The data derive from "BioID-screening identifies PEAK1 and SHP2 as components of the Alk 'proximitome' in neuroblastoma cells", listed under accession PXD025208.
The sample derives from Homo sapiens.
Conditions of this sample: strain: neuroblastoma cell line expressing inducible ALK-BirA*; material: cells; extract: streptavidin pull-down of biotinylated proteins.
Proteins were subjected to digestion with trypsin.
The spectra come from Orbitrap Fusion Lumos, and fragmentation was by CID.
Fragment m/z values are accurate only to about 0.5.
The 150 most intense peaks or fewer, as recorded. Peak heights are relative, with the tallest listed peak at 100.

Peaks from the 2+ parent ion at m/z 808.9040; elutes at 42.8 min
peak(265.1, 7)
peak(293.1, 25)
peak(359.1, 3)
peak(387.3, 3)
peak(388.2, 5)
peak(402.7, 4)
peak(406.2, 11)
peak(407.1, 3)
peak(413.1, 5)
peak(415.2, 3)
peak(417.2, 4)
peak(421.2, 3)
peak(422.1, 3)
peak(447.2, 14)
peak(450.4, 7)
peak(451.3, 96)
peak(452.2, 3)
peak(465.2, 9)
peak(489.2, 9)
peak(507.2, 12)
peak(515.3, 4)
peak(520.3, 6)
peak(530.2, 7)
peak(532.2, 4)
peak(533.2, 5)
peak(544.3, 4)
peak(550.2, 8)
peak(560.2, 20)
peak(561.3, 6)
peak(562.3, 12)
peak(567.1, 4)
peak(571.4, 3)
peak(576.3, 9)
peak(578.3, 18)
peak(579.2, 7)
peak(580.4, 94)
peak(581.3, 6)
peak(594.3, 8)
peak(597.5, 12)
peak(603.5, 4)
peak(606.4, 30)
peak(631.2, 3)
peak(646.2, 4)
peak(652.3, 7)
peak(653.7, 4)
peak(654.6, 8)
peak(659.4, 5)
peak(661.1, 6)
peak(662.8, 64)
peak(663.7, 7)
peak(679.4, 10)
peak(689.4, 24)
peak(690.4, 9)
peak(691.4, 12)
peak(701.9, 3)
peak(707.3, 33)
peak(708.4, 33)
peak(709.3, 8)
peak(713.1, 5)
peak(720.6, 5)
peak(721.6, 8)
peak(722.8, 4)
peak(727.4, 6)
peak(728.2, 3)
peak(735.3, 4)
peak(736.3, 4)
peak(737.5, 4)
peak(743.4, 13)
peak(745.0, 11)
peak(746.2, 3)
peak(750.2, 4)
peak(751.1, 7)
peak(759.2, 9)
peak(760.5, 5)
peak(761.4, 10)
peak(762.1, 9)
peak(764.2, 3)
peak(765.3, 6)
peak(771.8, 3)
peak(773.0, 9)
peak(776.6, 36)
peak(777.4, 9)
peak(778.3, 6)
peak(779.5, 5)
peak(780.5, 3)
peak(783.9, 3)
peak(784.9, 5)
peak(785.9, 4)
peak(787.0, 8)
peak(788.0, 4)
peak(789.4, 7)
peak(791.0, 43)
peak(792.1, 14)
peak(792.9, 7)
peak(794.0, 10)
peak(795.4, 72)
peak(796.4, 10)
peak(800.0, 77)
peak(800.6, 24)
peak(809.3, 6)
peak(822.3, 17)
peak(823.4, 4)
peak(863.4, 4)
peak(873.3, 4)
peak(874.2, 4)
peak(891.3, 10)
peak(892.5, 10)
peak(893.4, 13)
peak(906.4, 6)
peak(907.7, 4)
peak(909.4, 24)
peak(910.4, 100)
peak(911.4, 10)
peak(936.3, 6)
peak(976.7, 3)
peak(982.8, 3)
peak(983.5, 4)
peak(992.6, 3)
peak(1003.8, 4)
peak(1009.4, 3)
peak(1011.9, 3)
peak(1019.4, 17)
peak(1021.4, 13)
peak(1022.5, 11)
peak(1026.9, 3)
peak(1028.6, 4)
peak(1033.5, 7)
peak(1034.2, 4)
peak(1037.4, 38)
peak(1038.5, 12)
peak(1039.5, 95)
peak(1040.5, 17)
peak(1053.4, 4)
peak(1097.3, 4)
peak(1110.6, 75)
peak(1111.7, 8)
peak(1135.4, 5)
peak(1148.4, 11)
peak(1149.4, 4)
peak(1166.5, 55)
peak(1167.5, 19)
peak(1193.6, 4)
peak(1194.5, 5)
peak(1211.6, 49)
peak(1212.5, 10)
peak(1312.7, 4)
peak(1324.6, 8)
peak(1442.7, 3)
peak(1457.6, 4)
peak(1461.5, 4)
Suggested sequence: YEITAEDSQEK(tmtpro)
ID confidence: 99%
Elemental formula: C63[13C]7H110N14[15N]2O27
Monoisotopic mass: 1615.7902 Da
Precursor error: +2.0 ppm
Explained intensity: 65%
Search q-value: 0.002
Protein match: Phosphorylated adapter RNA export protein (PHAX, Q9H814)
Residues: 219-229
Species: Homo sapiens
Precursor neutral mass: 1615.793 Da
Order not fixed by the main ion series: Y1-E2
Matched peaks:
- 265.1: a_2
- 293.1: b_2
- 388.2: b_3-H2O
- 406.2: b_3
- 407.1: b_3 M+1
- 451.3: y_1
- 452.2: y_1 M+1
- 489.2: b_4-H2O
- 507.2: b_4
- 560.2: b_5-H2O
- 561.3: b_5-H2O M+1
- 562.3: y_2-H2O
- 578.3: b_5
- 579.2: b_5 M+1
- 580.4: y_2
- 581.3: y_2 M+1
- 606.4: y_8^2
- 662.8: y_9^2
- 691.4: y_3-NH3
- 707.3: b_6
- 708.4: y_3
- 709.3: y_3 M+1
- 795.4: y_4
- 796.4: y_4 M+1
- 800.0: p-H2O^2
- 822.3: b_7
- 823.4: b_7 M+1
- 891.3: b_8-H2O
- 892.5: y_5-H2O
- 893.4: y_5-NH3
- 909.4: b_8
- 910.4: y_5
- 911.4: y_5 M+1
- 1009.4: a_9
- 1019.4: b_9-H2O
- 1037.4: b_9
- 1038.5: b_9 M+1
- 1039.5: y_6
- 1040.5: y_6 M+1
- 1110.6: y_7
- 1111.7: y_7 M+1
- 1148.4: b_10-H2O
- 1166.5: b_10
- 1167.5: b_10 M+1
- 1193.6: y_8-H2O
- 1194.5: y_8-NH3
- 1211.6: y_8
- 1212.5: y_8 M+1
- 1324.6: y_9